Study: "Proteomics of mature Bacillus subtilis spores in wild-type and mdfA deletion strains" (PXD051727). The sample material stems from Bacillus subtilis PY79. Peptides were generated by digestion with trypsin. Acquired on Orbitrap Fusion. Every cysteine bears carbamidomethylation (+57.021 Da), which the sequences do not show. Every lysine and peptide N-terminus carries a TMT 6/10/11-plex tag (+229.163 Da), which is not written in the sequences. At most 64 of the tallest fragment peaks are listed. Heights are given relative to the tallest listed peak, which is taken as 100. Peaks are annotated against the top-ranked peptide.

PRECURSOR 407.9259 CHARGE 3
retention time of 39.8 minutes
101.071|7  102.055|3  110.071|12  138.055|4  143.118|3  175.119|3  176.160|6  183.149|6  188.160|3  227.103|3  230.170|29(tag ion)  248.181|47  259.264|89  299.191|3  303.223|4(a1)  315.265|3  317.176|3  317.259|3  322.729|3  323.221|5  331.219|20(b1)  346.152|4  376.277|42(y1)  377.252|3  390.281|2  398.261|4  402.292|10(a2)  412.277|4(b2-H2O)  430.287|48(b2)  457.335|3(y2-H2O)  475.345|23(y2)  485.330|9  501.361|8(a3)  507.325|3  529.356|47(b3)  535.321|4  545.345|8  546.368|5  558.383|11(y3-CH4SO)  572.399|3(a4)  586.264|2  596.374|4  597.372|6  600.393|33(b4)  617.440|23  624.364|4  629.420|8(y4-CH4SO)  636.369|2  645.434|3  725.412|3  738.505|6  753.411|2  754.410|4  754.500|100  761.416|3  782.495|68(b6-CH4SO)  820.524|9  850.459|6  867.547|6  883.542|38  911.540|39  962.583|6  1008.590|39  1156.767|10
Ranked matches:
1) TVVAM(+15.99)VK (near certain)
PTMs: oxidation on M5
Chemical formula: C49[13C]8H102N10[15N]2O14S
Theoretical neutral mass: 1220.7568 Da
Precursor error: -0.8 ppm
Share of listed intensity explained: 39%
Backbone bonds with an ion: 6 of 6
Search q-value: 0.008
From protein: Probable fructose-bisphosphate aldolase (fbaA, P13243)
Protein positions: 62-68
Species: Bacillus subtilis
Precursor neutral mass: 1220.756 Da